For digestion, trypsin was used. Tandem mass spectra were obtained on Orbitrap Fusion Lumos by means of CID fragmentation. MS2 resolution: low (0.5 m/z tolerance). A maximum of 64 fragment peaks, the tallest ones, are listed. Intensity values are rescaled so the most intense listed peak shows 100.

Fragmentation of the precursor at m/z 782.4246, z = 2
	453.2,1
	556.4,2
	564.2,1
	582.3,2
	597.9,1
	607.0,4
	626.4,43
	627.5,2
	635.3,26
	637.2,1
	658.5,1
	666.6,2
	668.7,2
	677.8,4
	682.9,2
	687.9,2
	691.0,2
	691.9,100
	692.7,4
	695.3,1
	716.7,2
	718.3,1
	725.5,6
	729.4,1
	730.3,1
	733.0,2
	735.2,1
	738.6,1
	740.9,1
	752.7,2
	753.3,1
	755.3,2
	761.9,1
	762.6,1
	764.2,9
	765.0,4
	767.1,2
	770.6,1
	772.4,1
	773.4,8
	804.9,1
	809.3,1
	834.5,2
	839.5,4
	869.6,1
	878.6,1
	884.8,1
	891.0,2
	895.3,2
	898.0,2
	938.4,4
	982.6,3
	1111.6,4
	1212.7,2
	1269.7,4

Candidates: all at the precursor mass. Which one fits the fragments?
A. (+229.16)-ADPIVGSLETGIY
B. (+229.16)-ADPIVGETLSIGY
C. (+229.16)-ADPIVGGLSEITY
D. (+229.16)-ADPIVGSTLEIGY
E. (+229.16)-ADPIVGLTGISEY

Pick A, (+229.16)-ADPIVGSLETGIY.

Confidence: very high, 99%
Labelled peaks: b4 626.4, b4 isotope 627.5, b5 725.5, p-18^2 773.4, y8 839.5, y9 938.4, b8 982.6, b9 1111.6, b11 1269.7